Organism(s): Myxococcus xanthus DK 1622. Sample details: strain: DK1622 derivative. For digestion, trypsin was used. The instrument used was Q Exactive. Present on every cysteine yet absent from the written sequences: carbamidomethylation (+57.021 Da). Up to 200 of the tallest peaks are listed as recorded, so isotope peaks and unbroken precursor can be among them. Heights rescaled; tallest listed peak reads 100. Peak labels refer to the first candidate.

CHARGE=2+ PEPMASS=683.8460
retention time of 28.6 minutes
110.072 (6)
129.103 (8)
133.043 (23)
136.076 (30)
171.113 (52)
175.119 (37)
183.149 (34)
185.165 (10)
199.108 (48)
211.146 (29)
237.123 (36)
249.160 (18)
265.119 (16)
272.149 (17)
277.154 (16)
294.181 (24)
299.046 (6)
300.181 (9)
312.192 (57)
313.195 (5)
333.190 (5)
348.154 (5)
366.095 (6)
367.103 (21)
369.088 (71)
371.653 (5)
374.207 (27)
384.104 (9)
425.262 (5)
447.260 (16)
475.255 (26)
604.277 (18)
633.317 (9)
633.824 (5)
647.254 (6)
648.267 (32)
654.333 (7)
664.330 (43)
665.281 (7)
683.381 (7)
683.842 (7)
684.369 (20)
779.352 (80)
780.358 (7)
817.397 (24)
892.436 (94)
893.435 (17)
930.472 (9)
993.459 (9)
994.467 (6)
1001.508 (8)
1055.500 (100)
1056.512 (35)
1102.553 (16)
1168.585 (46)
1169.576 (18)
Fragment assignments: 175.12 (y1+ +R) | 333.19 (y3+ +AS) | 664.33 (y6+ +TTE) | 779.35 (y7+ +D) | 892.44 (y8+ +I) | 1055.50 (y9+ +Y) | 1168.59 (y10+ +L) | 633.32 (y11++ +P) | 199.11 (b2+ +TP) | 312.19 (b3+ +L) | 475.26 (b4+ +Y) | 294.18 (b3-H2O+) | 171.11 (a2+) | 447.26 (a4+) | 683.84 (parent++) | 183.15 (int(PL-CO)) | 211.15 (int(PL)) | 249.16 (int(LY-CO)) | 277.15 (int(LY)) | 374.21 (int(PLY)) | 136.08 (Y immonium) | 313.20 (b3+ M+1) | 633.82 (y11++ M+1) | 780.36 (y7+ M+1) | 893.44 (y8+ M+1) | 1056.51 (y9+ M+1)
ID: TPLYIDTTEASR [99%]
Modified residues: none | Chemical formula: C59H95N15O22 | Theoretical neutral mass: 1365.6776 Da | Backbone bonds with an ion: 8 of 11 | Protein: Lipoprotein (MXAN_1162, Q1DD51) | Species: Myxococcus xanthus | Measured neutral mass: 1365.677 Da | Order not shown by the fragments: T7-E9, A10-S11